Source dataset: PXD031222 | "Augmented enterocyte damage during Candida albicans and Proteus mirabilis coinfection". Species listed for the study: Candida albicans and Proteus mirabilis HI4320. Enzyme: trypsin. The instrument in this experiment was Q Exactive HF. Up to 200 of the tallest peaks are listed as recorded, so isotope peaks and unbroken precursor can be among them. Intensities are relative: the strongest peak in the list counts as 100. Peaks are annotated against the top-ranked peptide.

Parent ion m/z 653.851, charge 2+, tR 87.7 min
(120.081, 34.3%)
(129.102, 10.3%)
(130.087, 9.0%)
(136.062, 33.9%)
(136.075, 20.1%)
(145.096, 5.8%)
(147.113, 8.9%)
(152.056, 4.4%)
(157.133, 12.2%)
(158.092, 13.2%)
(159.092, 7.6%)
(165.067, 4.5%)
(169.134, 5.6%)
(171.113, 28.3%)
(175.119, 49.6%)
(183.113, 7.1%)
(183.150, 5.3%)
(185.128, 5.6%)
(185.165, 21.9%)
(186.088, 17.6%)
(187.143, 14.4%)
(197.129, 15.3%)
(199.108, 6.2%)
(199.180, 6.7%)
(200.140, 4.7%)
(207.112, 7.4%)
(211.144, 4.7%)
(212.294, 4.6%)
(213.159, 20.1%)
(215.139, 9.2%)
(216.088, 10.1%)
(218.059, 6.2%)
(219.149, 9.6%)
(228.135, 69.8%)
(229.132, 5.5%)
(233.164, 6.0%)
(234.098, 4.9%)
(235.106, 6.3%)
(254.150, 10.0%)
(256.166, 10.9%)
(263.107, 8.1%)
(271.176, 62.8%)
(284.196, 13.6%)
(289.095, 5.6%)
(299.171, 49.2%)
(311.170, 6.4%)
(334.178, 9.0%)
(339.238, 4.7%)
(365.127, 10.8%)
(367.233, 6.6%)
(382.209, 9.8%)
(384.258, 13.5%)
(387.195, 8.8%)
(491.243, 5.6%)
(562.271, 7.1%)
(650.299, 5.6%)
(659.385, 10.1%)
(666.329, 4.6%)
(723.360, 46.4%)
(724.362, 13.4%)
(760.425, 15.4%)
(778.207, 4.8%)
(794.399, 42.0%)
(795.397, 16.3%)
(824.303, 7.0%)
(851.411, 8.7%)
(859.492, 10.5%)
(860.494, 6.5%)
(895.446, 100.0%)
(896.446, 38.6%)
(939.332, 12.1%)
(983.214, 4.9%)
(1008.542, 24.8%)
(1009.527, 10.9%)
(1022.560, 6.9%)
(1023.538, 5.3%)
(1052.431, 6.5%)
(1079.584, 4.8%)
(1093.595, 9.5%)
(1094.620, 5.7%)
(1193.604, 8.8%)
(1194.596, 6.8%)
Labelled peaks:
175.119: y1+
723.360: y6+
794.399: y7+
895.446: y8+
1193.604: y12+
171.113: b2+
228.135: b3+
299.171: b4+
158.092: y1-NH3+
229.132: y2-NH3+
200.140: a3+
271.176: a4+
157.133: internal AI-CO
185.128: internal AI
186.088: internal GGA
187.143: internal IT-CO
197.129: internal IT-H2O
215.139: internal IT
218.059: internal GC[Carbamidomethyl]
289.095: internal AGC[Carbamidomethyl]
365.127: internal GC[Carbamidomethyl]F
120.081: imm F
724.362: y6+ isotope
795.397: y7+ isotope
896.446: y8+ isotope
Plausible peptides:
#1 LGGAITAGC[Carbamidomethyl]FLAR: secure, 99%
Modifications: carbamidomethylation on C9 | Chemical formula: C57H95N17O16S | Theoretical neutral mass: 1305.6863 Da | Species: Proteus mirabilis | Order not shown by the fragments: G8-A12